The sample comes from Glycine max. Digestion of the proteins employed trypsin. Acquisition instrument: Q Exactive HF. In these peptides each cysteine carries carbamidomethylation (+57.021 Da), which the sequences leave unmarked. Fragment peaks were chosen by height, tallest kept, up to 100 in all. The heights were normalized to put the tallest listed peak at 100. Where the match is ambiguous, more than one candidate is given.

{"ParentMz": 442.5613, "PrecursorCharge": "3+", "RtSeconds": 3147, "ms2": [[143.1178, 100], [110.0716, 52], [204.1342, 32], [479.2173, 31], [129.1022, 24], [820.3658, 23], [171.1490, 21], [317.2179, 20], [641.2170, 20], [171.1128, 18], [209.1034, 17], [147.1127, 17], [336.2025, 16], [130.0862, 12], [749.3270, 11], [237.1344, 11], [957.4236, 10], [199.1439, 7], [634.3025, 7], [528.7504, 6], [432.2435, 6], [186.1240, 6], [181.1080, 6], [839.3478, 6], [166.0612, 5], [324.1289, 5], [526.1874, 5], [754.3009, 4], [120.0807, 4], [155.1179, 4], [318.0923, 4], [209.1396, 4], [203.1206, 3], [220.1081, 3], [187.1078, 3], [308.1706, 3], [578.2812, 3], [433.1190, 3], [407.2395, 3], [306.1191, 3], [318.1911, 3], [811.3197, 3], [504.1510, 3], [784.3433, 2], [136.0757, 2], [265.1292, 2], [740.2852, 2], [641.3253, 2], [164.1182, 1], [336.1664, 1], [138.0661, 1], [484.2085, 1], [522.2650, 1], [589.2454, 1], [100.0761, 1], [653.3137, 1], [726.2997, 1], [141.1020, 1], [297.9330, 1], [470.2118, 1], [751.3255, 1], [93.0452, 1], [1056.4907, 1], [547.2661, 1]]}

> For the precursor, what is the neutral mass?
From (m/z − 1.00728) × 3 we get 1324.662 Da.

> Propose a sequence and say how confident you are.
AVVVHADSDDLGK (prob. 0.99)

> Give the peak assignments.
y1+ (147.1127), y2+ (204.1342), y3+ (317.2179), y4+ (432.2435), y5+ (547.2661), y6+ (634.3025), y7+ (749.3270), y8+ (820.3658), y9+ (957.4236), y9++ (479.2173), y10+ (1056.4907), y10++ (528.7504), y11++ (578.2812), b2+ (171.1128), y1-H2O+ (129.1022), y1-NH3+ (130.0862), y2-H2O+ (186.1240), y2-NH3+ (187.1078), y5-H2O++ (265.1292), y9-H2O++ (470.2118), a2+ (143.1178), int(VV-CO) (171.1490), int(HA-CO) (181.1080), int(VV) (199.1439), int(HA) (209.1034), int(VH-CO) (209.1396), int(VH) (237.1344), int(VHA) (308.1706), int(DSD) (318.0923), int(HAD) (324.1289), int(VVH) (336.2025), int(VVHA) (407.2395), int(DSDD) (433.1190), immonium H (110.0716)

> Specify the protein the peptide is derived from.
Superoxide dismutase [Cu-Zn] (SOD1, Q7M1R5), residues 115 to 127.